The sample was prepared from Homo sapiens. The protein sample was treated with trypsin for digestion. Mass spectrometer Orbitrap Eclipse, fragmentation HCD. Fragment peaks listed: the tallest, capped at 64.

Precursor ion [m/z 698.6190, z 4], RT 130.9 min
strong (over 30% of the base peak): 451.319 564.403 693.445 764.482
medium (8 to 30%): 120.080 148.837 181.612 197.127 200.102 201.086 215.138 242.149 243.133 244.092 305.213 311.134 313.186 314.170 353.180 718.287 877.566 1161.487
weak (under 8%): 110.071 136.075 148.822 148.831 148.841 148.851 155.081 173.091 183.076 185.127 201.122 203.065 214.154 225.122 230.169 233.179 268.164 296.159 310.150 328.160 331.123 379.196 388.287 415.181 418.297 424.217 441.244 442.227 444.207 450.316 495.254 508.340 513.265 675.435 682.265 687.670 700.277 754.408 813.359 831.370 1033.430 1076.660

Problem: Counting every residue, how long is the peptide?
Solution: 23 residues long.

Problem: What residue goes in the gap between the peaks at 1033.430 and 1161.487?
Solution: The distance between the peaks is 128.057, which fits the residue mass of glutamine (Q), 128.059.

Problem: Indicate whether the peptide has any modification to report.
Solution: Yes, the peptide is modified: a TMTpro tag on K23.

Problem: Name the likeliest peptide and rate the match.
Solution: LEGDSTDLSDQIAELQAQIAELK(tmtpro) [confident]

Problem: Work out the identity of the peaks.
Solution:
mz,ion
451.319,y1
564.403,y2
764.482,y4
693.445,y3
201.086,internal AE
718.287,b7
242.149,internal QI
215.138,a2
243.133,b2
314.170,internal IAE
305.213,tag ion
313.186,internal QIA
1161.487,b11
200.102,internal QA
244.092,internal DQ
877.566,y5
675.435,y3-H2O
442.227,internal QIAE
203.065,internal DS
831.370,b8
328.160,internal QAQ
225.122,b2-H2O
201.122,internal LS
1033.430,b10
173.091,internal AE-CO
185.127,internal IA
415.181,b4
331.123,internal SDQ
444.207,internal LSDQ
441.244,internal LQAQ
700.277,b7-H2O
214.154,internal QI-CO
1076.660,y7
296.159,internal IAE-H2O
813.359,b8-H2O
183.076,internal AE-H2O

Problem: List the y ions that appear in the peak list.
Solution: y1, y2, y3, y4, y5 and y7.

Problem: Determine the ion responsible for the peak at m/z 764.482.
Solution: What appears at m/z 764.482 is y4, namely the last 4 residues (AELK), charge 1+.

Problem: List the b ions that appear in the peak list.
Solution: b2, b4, b7, b8, b10 and b11.